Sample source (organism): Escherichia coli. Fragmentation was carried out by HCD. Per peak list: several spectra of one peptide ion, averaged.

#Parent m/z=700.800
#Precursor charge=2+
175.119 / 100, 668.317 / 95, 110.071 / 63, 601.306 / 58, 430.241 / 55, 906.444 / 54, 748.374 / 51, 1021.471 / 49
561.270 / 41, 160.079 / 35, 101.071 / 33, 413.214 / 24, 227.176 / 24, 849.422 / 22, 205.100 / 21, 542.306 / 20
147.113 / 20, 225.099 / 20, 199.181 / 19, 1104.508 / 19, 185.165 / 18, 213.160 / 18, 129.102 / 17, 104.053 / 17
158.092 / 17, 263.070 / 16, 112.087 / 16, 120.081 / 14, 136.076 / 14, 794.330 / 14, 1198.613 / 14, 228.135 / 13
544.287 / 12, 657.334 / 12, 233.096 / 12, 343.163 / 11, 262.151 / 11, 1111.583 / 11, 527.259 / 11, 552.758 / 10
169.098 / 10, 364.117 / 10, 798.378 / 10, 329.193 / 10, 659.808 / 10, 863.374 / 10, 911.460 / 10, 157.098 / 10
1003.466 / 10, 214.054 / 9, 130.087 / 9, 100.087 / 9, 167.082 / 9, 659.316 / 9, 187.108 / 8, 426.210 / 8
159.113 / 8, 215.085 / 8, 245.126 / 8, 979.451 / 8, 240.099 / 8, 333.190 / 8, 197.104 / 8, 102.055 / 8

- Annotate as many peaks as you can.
  104.053: imm M
112.087: imm R-NH3
120.081: imm F
158.092: y1-NH3
169.098: internal PA
175.119: y1
205.100: a2
215.085: b2-H2O
233.096: b2
245.126: y2-NH3
262.151: y2
263.070: internal M[Oxidation]D
333.190: y3
364.117: internal TM[Oxidation]D
413.214: y4-NH3
430.241: y4
527.259: y5-NH3
544.287: y5
601.306: y6
748.374: y7
849.422: y8
906.444: y9
1003.466: y10-H2O
1021.471: y10
1104.508: y11-CH4SO

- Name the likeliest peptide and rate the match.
  1) MTM[Oxidation]DGTFGNPASR	secure